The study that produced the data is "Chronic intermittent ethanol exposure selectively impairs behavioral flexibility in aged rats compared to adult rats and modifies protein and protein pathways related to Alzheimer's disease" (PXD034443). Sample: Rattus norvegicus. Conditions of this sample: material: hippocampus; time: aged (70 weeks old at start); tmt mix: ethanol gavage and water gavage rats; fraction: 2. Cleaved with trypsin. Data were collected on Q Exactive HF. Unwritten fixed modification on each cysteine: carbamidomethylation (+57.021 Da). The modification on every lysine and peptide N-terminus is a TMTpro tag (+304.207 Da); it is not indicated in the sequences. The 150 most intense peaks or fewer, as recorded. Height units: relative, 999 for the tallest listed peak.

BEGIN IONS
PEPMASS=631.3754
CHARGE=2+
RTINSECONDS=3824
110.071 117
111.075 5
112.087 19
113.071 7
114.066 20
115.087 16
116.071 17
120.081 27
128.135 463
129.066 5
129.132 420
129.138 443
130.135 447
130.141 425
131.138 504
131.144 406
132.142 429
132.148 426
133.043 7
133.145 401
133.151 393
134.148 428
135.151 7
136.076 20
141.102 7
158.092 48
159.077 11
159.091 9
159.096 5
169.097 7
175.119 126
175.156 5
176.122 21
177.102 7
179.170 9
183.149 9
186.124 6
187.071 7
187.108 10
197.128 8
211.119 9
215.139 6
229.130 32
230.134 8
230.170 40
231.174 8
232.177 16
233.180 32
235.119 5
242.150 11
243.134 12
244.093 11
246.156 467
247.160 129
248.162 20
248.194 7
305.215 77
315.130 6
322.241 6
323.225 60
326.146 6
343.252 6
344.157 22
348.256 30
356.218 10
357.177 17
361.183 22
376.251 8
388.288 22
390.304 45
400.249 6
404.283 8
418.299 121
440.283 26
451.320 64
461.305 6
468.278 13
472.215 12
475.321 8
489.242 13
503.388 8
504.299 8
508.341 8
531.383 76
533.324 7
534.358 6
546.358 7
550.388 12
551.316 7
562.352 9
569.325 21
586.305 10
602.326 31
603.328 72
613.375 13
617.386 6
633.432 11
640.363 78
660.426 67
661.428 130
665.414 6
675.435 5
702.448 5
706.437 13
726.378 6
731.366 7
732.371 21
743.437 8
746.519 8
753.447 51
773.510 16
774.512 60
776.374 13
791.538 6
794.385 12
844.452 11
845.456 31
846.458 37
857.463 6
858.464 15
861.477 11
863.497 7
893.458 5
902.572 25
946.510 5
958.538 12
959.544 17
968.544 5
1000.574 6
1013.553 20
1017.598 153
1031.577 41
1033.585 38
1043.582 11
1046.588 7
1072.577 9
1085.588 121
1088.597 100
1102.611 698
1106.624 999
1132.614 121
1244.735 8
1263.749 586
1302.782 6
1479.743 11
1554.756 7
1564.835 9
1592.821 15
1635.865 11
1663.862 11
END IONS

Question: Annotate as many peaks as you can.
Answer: 131.138 = reporter ion, 246.156 = y2, 128.135 = reporter ion, 130.135 = reporter ion, 129.138 = reporter ion, 132.142 = reporter ion, 134.148 = reporter ion, 132.148 = reporter ion, 130.141 = reporter ion, 129.132 = reporter ion, 131.144 = reporter ion, 133.145 = reporter ion, 133.151 = reporter ion, 247.160 = y2 M+1, 175.119 = y1, 418.299 = b1, 305.215 = tag ion, 531.383 = b2, 660.426 = b3, 158.092 = y1-NH3, 390.304 = a1, 229.130 = y2-NH3, 602.326 = y5, 344.157 = y3-NH3, 361.183 = y3, 176.122 = y1 M+1, 248.162 = y2 M+2, 112.087 = imm(R-NH3), 357.177 = LQD internal, 773.510 = b4, 489.242 = y4, 472.215 = y4-NH3, 844.452 = y7, 356.218 = LEL internal, 230.134 = y2-NH3 M+1, 503.388 = a2, 135.151 = reporter ion, 731.366 = y6, 315.130 = QDA internal, 159.096 = y1-NH3 M+1

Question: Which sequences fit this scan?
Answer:
#1 LLELQDAR: 0.99

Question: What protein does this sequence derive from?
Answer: Threonine--tRNA ligase, mitochondrial (Tars2, Q68FW7), residues 708 to 715; number of other genes with the same peptide: 1.

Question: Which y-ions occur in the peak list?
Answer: y1, y2, y3, y4, y5, y6 and y7.